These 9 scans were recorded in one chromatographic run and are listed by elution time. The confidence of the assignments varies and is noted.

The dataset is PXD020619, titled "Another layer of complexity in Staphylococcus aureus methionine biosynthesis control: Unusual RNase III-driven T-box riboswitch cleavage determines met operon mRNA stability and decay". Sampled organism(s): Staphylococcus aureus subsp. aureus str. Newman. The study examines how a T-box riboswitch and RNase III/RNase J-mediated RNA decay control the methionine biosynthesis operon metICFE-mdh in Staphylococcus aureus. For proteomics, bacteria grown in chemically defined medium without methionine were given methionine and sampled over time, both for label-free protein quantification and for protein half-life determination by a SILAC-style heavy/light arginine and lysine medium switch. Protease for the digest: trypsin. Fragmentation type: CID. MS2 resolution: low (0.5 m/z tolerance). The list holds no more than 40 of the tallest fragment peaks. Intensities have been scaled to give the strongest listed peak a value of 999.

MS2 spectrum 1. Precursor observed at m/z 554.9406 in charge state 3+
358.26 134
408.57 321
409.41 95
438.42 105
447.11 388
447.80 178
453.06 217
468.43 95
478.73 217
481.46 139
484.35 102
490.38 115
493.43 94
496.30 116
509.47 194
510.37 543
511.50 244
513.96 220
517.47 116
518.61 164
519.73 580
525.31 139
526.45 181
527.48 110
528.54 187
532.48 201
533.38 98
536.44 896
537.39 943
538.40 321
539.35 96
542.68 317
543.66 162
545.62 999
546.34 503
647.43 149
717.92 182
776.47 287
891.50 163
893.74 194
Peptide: IDVLFNNAGVDDASGR (prob. 45%) or other (prob. 55%)
Peak identities:
358.26 134 <?>
408.57 321 <?>
409.41 95 <?>
438.42 105 <?>
447.11 388 <?>
447.80 178 <?>
453.06 217 <?>
468.43 95 <?>
478.73 217 <?>
481.46 139 <y(10)^2>
484.35 102 <?>
490.38 115 <?>
493.43 94 <?>
496.30 116 <?>
509.47 194 <?>
510.37 543 <?>
511.50 244 <?>
513.96 220 <?>
517.47 116 <?>
518.61 164 <?>
519.73 580 <?>
525.31 139 <?>
526.45 181 <?>
527.48 110 <?>
528.54 187 <?>
532.48 201 <?>
533.38 98 <?>
536.44 896 <?>
537.39 943 <?>
538.40 321 <?>
539.35 96 <?>
542.68 317 <?>
543.66 162 <?>
545.62 999 <?>
546.34 503 <?>
647.43 149 <?>
717.92 182 <y(14)^2>
776.47 287 <y(8)>
891.50 163 <?>
893.74 194 <?>

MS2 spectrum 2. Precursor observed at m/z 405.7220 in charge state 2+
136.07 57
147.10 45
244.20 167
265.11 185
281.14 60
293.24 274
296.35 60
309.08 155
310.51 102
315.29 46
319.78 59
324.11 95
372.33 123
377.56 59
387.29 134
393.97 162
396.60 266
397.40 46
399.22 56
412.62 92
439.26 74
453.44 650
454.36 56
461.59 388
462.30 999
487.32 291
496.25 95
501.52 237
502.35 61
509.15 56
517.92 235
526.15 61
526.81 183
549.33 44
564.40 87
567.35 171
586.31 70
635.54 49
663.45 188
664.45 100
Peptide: SVGKEYK (prob. 40%) or other (prob. 60%)
Peak identities:
136.07 57 <imm(Y)>
147.10 45 <y(1)>
244.20 167 <b(3)>
265.11 185 <?>
281.14 60 <?>
293.24 274 <y(2)-17>
296.35 60 <?>
309.08 155 <?>
310.51 102 <?>
315.29 46 <?>
319.78 59 <?>
324.11 95 <?>
372.33 123 <b(4)>
377.56 59 <?>
387.29 134 <?>
393.97 162 <?>
396.60 266 <?>
397.40 46 <?>
399.22 56 <?>
412.62 92 <?>
439.26 74 <y(3)>
453.44 650 <?>
454.36 56 <?>
461.59 388 <?>
462.30 999 <?>
487.32 291 <?>
496.25 95 <?>
501.52 237 <?>
502.35 61 <?>
509.15 56 <?>
517.92 235 <?>
526.15 61 <?>
526.81 183 <?>
549.33 44 <y(4)-18>
564.40 87 <?>
567.35 171 <y(4)>
586.31 70 <?>
635.54 49 <?>
663.45 188 <?>
664.45 100 <b(6)>

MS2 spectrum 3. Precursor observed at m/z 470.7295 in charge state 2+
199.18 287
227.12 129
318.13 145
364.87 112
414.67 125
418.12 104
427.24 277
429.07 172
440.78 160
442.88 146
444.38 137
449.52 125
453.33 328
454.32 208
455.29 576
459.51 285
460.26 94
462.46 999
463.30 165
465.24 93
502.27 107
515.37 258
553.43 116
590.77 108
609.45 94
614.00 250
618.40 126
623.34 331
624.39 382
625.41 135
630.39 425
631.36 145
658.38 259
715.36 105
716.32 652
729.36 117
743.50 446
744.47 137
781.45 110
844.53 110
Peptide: unassigned

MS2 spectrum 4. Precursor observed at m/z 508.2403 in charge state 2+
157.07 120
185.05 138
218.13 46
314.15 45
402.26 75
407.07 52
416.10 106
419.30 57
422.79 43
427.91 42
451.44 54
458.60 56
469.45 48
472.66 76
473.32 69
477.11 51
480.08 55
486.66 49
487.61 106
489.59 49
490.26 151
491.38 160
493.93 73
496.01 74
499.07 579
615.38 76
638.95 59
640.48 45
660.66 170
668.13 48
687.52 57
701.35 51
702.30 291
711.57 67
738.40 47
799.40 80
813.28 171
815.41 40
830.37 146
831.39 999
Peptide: unassigned

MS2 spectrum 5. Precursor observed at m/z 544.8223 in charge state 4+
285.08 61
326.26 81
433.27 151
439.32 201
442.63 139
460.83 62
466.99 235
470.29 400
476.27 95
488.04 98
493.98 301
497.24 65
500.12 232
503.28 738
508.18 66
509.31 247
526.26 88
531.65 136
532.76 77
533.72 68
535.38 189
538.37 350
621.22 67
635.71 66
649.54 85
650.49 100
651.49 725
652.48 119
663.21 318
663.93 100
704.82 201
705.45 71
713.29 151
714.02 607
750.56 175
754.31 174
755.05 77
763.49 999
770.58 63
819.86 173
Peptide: no confident match

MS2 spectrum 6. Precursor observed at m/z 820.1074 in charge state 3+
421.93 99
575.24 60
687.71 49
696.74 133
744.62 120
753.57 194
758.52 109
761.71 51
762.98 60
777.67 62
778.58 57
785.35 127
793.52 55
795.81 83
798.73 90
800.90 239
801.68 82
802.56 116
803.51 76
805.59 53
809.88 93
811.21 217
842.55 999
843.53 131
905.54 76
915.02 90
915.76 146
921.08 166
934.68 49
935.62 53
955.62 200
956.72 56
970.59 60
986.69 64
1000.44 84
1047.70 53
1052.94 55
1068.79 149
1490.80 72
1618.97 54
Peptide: no confident match

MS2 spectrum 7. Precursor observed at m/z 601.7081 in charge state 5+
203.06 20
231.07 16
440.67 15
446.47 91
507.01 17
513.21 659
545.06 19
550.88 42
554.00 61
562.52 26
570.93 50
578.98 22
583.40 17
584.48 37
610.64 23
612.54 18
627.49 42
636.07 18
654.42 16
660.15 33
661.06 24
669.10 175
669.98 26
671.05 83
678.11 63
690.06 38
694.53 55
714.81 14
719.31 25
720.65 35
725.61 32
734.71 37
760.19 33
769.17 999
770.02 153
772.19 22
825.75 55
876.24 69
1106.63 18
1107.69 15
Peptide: MVEGLMHDLNITIPVAIHLDHGSSFEK with an M+1 precursor (prob. 90%)
Intensity explained: 71%; Residues whose order the peaks leave open: M1-V2, E3-L9, A16-K27
Peak identities:
203.06 20 <?>
231.07 16 <b(2)>
440.67 15 <?>
446.47 91 <?>
507.01 17 <?>
513.21 659 <y(14)^3>
545.06 19 <?>
550.88 42 <y(15)^3>
554.00 61 <?>
562.52 26 <?>
570.93 50 <b(10)^2>
578.98 22 <?>
583.40 17 <?>
584.48 37 <y(16)^3>
610.64 23 <?>
612.54 18 <?>
627.49 42 <b(11)^2>
636.07 18 <?>
654.42 16 <?>
660.15 33 <y(18)^3>
661.06 24 <?>
669.10 175 <b(12)-18^2>
669.98 26 <?>
671.05 83 <y(12)^2>
678.11 63 <b(12)^2>
690.06 38 <?>
694.53 55 <?>
714.81 14 <?>
719.31 25 <?>
720.65 35 <y(13)^2>
725.61 32 <?>
734.71 37 <b(13)^2>
760.19 33 <?>
769.17 999 <y(14)^2>
770.02 153 <?>
772.19 22 <?>
825.75 55 <?>
876.24 69 <?>
1106.63 18 <?>
1107.69 15 <?>

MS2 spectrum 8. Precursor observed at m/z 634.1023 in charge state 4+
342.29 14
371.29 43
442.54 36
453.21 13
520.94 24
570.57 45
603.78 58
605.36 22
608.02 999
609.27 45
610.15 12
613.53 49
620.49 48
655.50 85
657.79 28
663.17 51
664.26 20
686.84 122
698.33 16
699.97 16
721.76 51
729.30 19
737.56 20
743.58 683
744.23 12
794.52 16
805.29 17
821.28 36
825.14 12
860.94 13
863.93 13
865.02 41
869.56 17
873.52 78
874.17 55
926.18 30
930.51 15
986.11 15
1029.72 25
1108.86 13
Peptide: none found

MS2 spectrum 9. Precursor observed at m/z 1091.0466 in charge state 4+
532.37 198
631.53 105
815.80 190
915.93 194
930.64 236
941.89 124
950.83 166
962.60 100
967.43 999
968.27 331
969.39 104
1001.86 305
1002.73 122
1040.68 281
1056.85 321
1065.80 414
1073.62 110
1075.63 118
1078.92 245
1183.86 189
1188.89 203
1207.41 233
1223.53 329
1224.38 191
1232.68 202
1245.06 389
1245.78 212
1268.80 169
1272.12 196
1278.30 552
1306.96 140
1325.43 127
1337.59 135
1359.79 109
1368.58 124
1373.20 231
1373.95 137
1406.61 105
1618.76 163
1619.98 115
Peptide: RPSEEELQDLKDRYEFIGGLSPLAGTTDNQADALVSALNK (prob. 90%)
Intensity explained: 29%; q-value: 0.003; Residues whose order the peaks leave open: R1-G18, G19-L20, S21-L23, G25-D28, N29-Q30, A33-L34, S36-K40
Peak identities:
532.37 198 <y(5)>
631.53 105 <y(6)>
815.80 190 <y(8)>
915.93 194 <b(24)^3>
930.64 236 <y(9)>
941.89 124 <?>
950.83 166 <?>
962.60 100 <?>
967.43 999 <?>
968.27 331 <?>
969.39 104 <?>
1001.86 305 <y(10)>
1002.73 122 <y(10) 13C>
1040.68 281 <b(28)^3>
1056.85 321 <?>
1065.80 414 <?>
1073.62 110 <?>
1075.63 118 <?>
1078.92 245 <y(22)^2>
1183.86 189 <?>
1188.89 203 <b(20)^2>
1207.41 233 <?>
1223.53 329 <b(21)-18^2>
1224.38 191 <?>
1232.68 202 <?>
1245.06 389 <?>
1245.78 212 <?>
1268.80 169 <?>
1272.12 196 <?>
1278.30 552 <?>
1306.96 140 <?>
1325.43 127 <?>
1337.59 135 <b(23)^2>
1359.79 109 <?>
1368.58 124 <?>
1373.20 231 <?>
1373.95 137 <?>
1406.61 105 <?>
1618.76 163 <?>
1619.98 115 <?>